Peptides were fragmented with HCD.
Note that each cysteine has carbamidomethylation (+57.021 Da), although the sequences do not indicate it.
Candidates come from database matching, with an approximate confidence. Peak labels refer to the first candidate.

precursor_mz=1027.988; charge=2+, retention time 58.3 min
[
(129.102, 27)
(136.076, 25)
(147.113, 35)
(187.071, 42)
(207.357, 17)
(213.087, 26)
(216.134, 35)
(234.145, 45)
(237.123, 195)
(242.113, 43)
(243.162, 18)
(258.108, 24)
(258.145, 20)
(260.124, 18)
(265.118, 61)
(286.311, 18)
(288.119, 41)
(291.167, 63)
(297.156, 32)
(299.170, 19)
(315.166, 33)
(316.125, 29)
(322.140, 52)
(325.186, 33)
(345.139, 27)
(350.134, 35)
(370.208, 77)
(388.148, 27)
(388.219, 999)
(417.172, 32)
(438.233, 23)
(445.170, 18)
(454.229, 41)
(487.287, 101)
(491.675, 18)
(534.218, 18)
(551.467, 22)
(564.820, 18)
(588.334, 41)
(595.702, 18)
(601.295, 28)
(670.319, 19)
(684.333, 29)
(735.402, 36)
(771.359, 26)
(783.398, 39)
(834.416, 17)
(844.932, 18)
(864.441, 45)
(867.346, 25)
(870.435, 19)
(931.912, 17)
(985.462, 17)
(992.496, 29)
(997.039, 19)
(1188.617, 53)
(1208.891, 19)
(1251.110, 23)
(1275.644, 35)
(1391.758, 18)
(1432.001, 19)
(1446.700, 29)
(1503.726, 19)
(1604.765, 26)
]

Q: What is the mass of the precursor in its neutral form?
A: 2053.961 Da, found by subtracting 1.00728 from the m/z and multiplying the difference by 2.

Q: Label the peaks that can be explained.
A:
129.102  y1-18
136.076  immonium Y
147.113  y1
187.071  internal-GE
216.134  y2-18
234.145  y2
237.123  a2
242.113  internal-PGS
258.108  internal-QE
265.118  b2
288.119  internal-GET
291.167  y3
316.125  internal-GGNS
322.140  b3
325.186  internal-PVQ
345.139  internal-GETG
350.134  internal-YGE
370.208  y4-18
388.219  y4
454.229  internal-PVQE
487.287  y5
534.218  b5-18
588.334  y6
601.295  internal-PVQEF
735.402  y7
864.441  y8
867.346  b9
992.496  y9
1188.617  y11
1275.644  y12
1446.700  y14
1503.726  y15
1604.765  y16

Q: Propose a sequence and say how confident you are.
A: TYGETGGNSPVQEFTVPGSK
Estimated probability: 99%
Alternatives: -

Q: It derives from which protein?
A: Fibronectin (FN1, P02751), residues 1572 to 1591.

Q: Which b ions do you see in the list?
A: b2, b3 and b9.

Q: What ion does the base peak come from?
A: The ion y4 accounts for m/z 388.219: the last 4 residues (PGSK), charge 1+.